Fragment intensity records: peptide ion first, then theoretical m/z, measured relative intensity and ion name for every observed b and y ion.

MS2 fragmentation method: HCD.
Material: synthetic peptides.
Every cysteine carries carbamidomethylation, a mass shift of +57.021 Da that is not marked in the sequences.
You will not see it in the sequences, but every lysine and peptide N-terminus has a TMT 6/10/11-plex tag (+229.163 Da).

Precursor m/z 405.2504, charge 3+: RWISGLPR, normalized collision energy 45
175.119	100	y1
193.639	49	b1(2+)
272.172	86	y2
286.679	12	b2(2+)
343.221	4	b3(2+)
385.256	8	y3
386.271	29	b1
386.737	14	b4(2+)
415.248	22	b5(2+)
442.277	37	y4
529.309	82	y5
572.351	10	b2
642.393	18	y6
685.435	2	b3
772.467	6	b4
828.473	12	y7
829.488	18	b5

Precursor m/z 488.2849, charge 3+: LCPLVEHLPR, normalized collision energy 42
175.119	14	y1
261.661	9	y4(2+)
272.172	28	y2
343.254	28	b1
385.256	14	y3
503.285	100	b2
522.315	25	y4
600.338	6	b3
651.357	20	y5
713.422	19	b4
750.426	15	y6
812.490	4	b5
863.510	2	y7
941.533	3	b6
960.562	2	y8

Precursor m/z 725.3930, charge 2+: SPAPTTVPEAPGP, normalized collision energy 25
116.071	7	y1
173.092	7	y2
270.145	100	y3
341.182	9	y4
485.292	2	b3
567.277	26	y6
784.440	5	b6
883.509	51	b7
1109.604	6	b9
1180.641	67	b10

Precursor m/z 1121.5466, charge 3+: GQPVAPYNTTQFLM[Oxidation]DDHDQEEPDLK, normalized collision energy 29
287.192	9	b1
376.276	36	y1
415.250	64	b2
489.360	73	y2
611.371	45	b4
670.338	27	y9(2+)
682.409	100	b5
701.440	91	y4
727.852	9	y10(2+)
830.482	27	y5
942.525	18	b7
959.525	18	y6
1056.568	9	b8
1087.583	18	y7
1157.615	9	b9
1202.610	27	y8
1339.669	9	y9
1386.721	18	b11

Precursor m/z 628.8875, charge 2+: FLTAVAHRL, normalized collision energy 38
132.102	7	y1
288.203	24	y2
377.239	100	b1
425.262	16	y3
485.290	16	b7(2+)
490.323	40	b2
496.299	21	y4
563.340	80	b8(2+)
591.370	33	b3
595.367	19	y5
662.407	96	b4
666.405	27	y6
761.476	89	b5
767.452	83	y7
832.513	100	b6
880.536	70	y8
969.572	29	b7

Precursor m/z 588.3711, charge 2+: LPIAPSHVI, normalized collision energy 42
132.102	1	y1
228.134	1	y4(2+)
231.170	6	y2
343.254	94	b1
368.229	7	y3
440.307	11	b2
455.261	1	y4
473.290	3	b7(2+)
552.314	3	y5
553.391	45	b3
624.428	100	b4
721.481	4	b5
808.513	46	b6

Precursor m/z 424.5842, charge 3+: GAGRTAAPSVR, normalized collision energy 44
175.119	100	y1
229.640	14	y4(2+)
274.187	8	y2
286.179	16	b4(2+)
287.192	11	b1
358.229	17	b2
361.219	12	y3
372.222	14	b6(2+)
407.740	39	b7(2+)
415.250	19	b3
456.267	10	b8(2+)
458.272	53	y4
499.783	20	b9(2+)
529.309	29	y5
600.346	20	y6
701.394	20	y7

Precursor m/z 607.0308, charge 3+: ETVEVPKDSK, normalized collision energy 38
359.213	44	b1
376.276	41	y1
460.260	25	b2
463.308	81	y2
516.826	100	y5(2+)
559.329	24	b3
566.361	44	y6(2+)
578.335	21	y3
621.379	17	b7(2+)
630.882	23	y7(2+)
678.892	62	b8(2+)
680.416	17	y8(2+)
688.371	82	b4
722.408	7	b9(2+)
730.940	37	y9(2+)
787.440	59	b5
1032.645	34	y5

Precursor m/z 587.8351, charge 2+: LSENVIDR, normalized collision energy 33
175.119	100	y1
290.146	4	y2
343.254	18	b1
403.230	2	y3
430.286	4	b2
502.298	2	y4
559.329	10	b3
616.341	8	y5
673.372	15	b4
772.440	14	b5
832.416	9	y7
885.524	5	b6
1000.551	20	b7

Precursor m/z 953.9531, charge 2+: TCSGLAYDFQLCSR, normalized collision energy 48
175.119	77	y1
262.151	31	y2
331.218	61	b1
422.182	16	y3
491.249	35	b2
535.266	9	y4
578.281	30	b3
635.302	100	b4
663.324	4	y5
748.386	55	b5
810.393	28	y6
819.423	32	b6
925.420	2	y7
982.487	4	b7
1097.513	18	b8

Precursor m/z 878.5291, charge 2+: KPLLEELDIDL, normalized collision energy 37
132.102	2	y1
247.129	7	y2
520.349	32	b5(2+)
584.871	52	b6(2+)
587.428	36	b1
641.413	13	b7(2+)
698.926	100	b8(2+)
755.468	2	b9(2+)
797.565	4	b3
812.982	7	b10(2+)
910.649	4	b4
1039.692	5	b5
1168.734	6	b6
1396.845	4	b8